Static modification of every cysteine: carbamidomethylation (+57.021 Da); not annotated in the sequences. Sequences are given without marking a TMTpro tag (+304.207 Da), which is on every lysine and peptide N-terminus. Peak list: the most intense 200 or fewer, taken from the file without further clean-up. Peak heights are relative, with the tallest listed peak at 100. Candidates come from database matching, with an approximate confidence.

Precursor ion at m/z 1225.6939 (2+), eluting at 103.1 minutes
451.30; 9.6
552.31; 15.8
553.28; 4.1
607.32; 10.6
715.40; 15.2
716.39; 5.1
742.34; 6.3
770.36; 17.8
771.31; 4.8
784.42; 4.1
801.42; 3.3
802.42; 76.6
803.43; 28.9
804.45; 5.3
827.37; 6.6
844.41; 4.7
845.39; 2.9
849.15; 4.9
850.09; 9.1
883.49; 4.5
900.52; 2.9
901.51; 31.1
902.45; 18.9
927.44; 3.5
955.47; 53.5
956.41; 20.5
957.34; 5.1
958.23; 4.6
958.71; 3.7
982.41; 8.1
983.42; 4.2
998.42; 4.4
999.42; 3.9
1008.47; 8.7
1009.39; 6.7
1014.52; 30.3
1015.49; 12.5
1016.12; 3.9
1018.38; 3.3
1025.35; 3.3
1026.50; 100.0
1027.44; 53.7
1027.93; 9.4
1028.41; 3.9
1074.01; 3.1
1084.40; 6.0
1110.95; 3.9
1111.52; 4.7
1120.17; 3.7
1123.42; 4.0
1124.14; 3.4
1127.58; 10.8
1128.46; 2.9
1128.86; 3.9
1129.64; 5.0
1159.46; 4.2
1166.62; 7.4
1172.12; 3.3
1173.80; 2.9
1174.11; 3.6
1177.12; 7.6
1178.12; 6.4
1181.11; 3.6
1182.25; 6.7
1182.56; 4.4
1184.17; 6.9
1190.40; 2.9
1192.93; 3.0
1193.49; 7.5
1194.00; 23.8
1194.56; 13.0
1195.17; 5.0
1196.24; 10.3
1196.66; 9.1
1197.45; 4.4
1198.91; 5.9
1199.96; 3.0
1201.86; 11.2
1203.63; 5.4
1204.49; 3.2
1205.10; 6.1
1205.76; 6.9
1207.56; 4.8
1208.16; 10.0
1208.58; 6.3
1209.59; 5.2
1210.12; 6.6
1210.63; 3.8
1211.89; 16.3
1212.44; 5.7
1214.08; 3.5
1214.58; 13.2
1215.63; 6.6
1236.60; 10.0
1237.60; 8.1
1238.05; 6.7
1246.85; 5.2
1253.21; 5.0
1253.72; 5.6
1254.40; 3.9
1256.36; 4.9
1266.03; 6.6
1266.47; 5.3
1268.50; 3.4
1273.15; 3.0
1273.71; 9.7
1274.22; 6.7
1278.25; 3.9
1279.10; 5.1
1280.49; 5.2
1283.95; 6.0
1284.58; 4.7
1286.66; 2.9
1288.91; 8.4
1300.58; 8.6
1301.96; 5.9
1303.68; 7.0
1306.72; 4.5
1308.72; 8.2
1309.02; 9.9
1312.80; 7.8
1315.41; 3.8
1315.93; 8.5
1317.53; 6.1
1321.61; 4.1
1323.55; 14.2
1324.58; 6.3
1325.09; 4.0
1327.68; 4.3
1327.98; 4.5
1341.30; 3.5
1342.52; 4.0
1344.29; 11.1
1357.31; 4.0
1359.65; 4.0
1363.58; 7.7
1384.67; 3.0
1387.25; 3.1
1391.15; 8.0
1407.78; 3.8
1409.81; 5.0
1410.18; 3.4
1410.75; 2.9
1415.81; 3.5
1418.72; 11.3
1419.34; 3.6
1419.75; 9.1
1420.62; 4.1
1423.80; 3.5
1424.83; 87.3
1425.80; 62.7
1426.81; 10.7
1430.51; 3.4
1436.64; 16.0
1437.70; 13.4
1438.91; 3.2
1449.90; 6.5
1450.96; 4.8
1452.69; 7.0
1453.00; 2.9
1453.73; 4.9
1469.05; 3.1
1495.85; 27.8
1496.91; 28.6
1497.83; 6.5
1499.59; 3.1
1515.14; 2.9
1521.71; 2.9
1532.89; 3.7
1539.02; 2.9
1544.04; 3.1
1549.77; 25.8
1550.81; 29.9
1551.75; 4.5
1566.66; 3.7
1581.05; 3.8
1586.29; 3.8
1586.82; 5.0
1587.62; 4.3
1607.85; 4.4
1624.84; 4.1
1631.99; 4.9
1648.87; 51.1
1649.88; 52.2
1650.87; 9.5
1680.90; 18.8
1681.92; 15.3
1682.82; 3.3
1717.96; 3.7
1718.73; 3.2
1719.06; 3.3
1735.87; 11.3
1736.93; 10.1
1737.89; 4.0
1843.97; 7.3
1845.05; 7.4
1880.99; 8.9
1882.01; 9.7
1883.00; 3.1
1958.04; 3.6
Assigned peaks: 1026.50 = b_7, 1424.83 = y_10, 802.42 = y_4, 1425.80 = y_10+i, 1027.44 = b_7+i, 955.47 = b_6, 1649.88 = b_13+i, 1648.87 = b_13, 901.51 = y_5, 1014.52 = y_6, 1550.81 = b_12+i, 803.43 = y_4+i, 1496.91 = y_11+i, 1495.85 = y_11, 1549.77 = b_12, 956.41 = b_6+i, 902.45 = y_5+i, 1680.90 = y_13, 770.36 = b_4, 1436.64 = b_11, 552.31 = y_2, 1681.92 = y_13+i, 715.40 = y_3, 1323.55 = b_10, 1437.70 = b_11+i, 1214.58 = y_8, 1015.49 = y_6+i, 1735.87 = b_14, 1418.72 = b_11-18, 1127.58 = y_7, 607.32 = b_3, 1736.93 = b_14+i, 1236.60 = b_9, 1882.01 = b_15-18+i, 451.30 = y_1, 1196.66 = y_8-18, 1880.99 = b_15-18, 1008.47 = b_7-18, 1237.60 = b_9+i, 1845.05 = y_14+i, 1843.97 = y_14, 1215.63 = y_8+i, 827.37 = b_5, 742.34 = a_4, 1324.58 = b_10+i, 716.39 = y_3+i, 771.31 = b_4+i, 883.49 = y_5-18, 1327.68 = y_9, 784.42 = y_4-18, 553.28 = y_2+i, 1407.78 = y_10-17, 1717.96 = b_14-18, 1958.04 = y_15, 927.44 = a_6, 1128.46 = y_7+i
Top candidate: STNYGQAPLSLLVSYTK (high)
Matched intensity: 60% | Cleavages seen: 15 of 16 | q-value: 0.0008 | Neutral mass: 2449.373 Da | Cleavage: one end was not made by the enzyme | Residues the ladder does not order: S1-T2

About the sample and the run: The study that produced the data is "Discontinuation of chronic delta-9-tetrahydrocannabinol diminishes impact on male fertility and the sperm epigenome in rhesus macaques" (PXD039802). Sample: Macaca mulatta. Recorded for this sample: run type: fraction series; material: seminal fluid; mixed conditions: pre-THC, moderate THC, heavy THC and post-discontinuation samples plus pooled reference. Proteolytic enzyme: trypsin. Acquisition was done on Orbitrap Fusion. Fragment tolerance: 0.5 m/z.